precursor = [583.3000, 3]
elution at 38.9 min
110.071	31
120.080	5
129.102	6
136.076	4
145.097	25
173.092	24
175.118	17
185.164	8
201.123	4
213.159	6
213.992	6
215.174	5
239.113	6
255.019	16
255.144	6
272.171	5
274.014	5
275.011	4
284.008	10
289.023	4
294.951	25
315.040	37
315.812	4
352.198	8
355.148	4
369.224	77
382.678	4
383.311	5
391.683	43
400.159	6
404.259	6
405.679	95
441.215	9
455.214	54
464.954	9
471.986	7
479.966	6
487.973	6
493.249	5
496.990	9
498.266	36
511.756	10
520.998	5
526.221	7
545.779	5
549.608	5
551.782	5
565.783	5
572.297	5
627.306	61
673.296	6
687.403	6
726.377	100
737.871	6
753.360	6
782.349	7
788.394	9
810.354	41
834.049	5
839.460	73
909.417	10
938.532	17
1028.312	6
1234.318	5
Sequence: TATHDFHVIVEEPPR - probable, 90%
Formula: C78H118N22O24
Mass error: +5.3 ppm
Observed mass: 1746.878 Da
Peak annotations: 175.118 -> y1, 272.171 -> y2, 369.224 -> y3, 498.266 -> y4, 627.306 -> y5, 726.377 -> y6, 839.460 -> y7, 938.532 -> y8, 737.871 -> y12 2+, 788.394 -> y13 2+, 173.092 -> b2, 526.221 -> b5, 673.296 -> b6, 810.354 -> b7, 405.679 -> b7 2+, 909.417 -> b8, 455.214 -> b8 2+, 511.756 -> b9 2+, 255.144 -> y2-NH3, 352.198 -> y3-NH3, 145.097 -> a2, 185.164 -> internal VI-CO, 213.159 -> internal VI, 239.113 -> internal TH, 400.159 -> internal HDF, 110.071 -> H immonium, 120.080 -> F immonium

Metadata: The sample under study is from Homo sapiens. Note that fragmentation was by HCD.